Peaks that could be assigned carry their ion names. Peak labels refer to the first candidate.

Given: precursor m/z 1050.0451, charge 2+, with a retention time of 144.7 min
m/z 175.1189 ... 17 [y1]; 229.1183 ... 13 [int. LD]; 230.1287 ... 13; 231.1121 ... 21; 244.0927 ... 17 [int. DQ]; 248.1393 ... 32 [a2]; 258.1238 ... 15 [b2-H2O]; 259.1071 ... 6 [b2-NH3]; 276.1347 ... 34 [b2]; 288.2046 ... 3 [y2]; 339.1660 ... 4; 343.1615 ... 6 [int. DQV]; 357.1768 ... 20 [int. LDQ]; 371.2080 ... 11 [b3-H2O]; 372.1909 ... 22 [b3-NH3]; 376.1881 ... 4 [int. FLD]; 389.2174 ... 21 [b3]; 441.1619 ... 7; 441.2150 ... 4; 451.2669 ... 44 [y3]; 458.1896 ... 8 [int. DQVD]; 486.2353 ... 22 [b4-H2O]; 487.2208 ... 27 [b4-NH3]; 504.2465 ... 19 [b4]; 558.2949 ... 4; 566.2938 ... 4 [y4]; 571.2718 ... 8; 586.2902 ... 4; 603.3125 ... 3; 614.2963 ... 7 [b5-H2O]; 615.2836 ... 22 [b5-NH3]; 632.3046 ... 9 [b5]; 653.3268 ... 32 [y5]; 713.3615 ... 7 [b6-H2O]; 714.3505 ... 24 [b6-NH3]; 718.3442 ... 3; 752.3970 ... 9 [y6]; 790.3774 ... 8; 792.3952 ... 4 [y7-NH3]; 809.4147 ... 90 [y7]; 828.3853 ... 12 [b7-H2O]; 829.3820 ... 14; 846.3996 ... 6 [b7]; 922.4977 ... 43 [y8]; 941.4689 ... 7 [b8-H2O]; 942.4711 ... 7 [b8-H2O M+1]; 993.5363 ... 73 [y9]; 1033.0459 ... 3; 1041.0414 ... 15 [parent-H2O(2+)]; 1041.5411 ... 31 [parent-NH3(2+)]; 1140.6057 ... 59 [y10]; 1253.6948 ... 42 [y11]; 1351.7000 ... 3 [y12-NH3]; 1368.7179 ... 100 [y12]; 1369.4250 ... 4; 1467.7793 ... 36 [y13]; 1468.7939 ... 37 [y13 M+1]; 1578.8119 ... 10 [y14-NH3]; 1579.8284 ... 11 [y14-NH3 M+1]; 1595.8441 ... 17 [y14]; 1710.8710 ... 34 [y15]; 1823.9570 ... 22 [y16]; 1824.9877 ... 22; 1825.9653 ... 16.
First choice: QFLDQVDLFAIGVSDYLR
How sure: 0.99
Alternatives: none
Theoretical neutral mass: 2098.0735 Da
Mass error: +1.0 ppm
Share of listed intensity explained: 89%
Cleavages seen: 16 of 17
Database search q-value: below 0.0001
Source protein: Uncharacterized protein (Bd2680, Q6MJT8)
Measured neutral mass: 2098.076 Da

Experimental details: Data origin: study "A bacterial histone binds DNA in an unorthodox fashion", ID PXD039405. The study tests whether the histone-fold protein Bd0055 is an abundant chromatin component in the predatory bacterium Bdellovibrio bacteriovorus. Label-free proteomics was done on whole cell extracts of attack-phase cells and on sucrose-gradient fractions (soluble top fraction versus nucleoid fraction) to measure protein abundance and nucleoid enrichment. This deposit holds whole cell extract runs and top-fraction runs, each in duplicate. Sample details: organism: Bdellovibrio bacteriovorus; material: cells; extract: whole cell extract; method: Q Exactive, HCD, 120 min gradient. Proteins were subjected to digestion with trypsin. Precursors were fragmented using HCD.